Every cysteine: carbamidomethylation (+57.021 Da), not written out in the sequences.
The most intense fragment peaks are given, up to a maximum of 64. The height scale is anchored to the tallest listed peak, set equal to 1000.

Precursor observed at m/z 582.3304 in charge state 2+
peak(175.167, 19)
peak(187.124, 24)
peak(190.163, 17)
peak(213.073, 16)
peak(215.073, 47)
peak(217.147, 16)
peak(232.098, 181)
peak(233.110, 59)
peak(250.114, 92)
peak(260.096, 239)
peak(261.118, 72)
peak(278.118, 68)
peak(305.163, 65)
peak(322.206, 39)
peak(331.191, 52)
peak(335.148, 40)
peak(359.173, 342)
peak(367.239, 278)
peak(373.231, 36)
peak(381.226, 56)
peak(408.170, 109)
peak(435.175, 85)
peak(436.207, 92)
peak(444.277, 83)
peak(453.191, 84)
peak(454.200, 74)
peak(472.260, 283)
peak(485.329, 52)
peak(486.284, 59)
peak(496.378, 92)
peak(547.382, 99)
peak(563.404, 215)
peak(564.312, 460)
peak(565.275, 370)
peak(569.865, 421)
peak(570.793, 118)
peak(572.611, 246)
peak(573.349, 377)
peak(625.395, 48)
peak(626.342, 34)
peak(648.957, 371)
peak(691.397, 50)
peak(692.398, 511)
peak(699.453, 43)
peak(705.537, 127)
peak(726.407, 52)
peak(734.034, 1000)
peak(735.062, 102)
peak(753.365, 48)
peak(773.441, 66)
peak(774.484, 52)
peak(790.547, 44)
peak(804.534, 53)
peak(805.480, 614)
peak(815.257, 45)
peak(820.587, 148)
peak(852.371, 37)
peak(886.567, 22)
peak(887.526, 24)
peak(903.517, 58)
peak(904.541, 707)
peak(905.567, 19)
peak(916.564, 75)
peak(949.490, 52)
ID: CVVILPDSVR(+6.02) (tentative, 55%)
Peak annotations:
b2	260.096
a3	331.191
b3	359.173
y3	367.239
y8-NH3^2	444.277
b4	472.260
y6	692.398
y7	805.480
y8-H2O	886.567
y8-NH3	887.526
y8	904.541

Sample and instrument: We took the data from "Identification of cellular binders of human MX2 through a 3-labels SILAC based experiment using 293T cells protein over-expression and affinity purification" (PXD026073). The sample was obtained from Homo sapiens. Conditions of this sample: strain: 293T; material: cell lysate; extract: streptavidin affinity purification. enzyme=trypsin. The instrument used was LTQ Orbitrap Velos. The software merged each recognised isotope cluster into one peak at charge 1.